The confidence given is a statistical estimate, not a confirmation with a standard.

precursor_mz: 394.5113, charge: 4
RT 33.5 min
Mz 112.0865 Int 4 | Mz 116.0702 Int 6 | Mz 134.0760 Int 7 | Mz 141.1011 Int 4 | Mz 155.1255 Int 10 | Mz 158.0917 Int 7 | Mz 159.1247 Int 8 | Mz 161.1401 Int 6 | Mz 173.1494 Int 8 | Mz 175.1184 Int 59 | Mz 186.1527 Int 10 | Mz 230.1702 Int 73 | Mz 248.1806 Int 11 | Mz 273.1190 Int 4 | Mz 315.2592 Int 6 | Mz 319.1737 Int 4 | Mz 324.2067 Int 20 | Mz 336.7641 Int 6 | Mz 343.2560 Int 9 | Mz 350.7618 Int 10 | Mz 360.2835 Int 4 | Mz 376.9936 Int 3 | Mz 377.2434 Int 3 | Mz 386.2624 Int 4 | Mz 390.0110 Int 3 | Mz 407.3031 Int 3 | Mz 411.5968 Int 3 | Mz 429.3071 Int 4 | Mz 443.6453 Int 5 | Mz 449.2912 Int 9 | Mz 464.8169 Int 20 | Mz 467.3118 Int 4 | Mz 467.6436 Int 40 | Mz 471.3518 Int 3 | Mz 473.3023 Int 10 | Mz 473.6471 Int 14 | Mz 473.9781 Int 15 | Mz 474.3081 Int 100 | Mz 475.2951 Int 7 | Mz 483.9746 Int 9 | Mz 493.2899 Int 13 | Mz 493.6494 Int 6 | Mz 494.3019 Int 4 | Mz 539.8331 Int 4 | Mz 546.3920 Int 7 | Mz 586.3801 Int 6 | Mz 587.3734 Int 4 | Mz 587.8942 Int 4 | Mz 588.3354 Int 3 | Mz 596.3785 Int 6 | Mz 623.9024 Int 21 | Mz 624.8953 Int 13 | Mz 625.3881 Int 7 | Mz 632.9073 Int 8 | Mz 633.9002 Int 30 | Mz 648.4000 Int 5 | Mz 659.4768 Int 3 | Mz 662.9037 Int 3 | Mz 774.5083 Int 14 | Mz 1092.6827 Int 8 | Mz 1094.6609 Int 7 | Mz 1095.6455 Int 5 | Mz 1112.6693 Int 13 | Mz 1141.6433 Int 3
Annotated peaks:
mz,ion
175.1184,y1 +R
324.2067,y3(2+) +K[+229.1629]D
411.5968,y6(3+) +K[+229.1629]LD
343.2560,b1 +[+229.1629]-L
350.7618,b2(2+) +K[+229.1629]
407.3031,b3(2+) +L
464.8169,b4(2+) +D
467.6436,b6(3+) +K[+229.1629]D
158.0917,y1-NH3
273.1190,y2-NH3
315.2592,a1
390.0110,parent-H2O(4+)
586.3801,K[+229.1629]LD internal
112.0865,immonium R-NH3
230.1702,whole tag
Candidates, best first: {"[+229.1629]-LK[+229.1629]LDK[+229.1629]DR": "99%"}
Modifications: a TMT 6/10/11-plex tag on the N-terminus, a TMT 6/10/11-plex tag on K2 and a TMT 6/10/11-plex tag on K5
Elemental formula: C62[13C]12H130N15[15N]3O18
Calculated monoisotopic mass: 1574.0124 Da
Precursor error: +2.3 ppm
Intensity explained: 36%
Backbone bonds with an ion: 5 of 6

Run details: Organisms in this study: Homo sapiens and Rattus norvegicus. The digesting enzyme was Arg-C. Instrument: Orbitrap Fusion Lumos, HCD.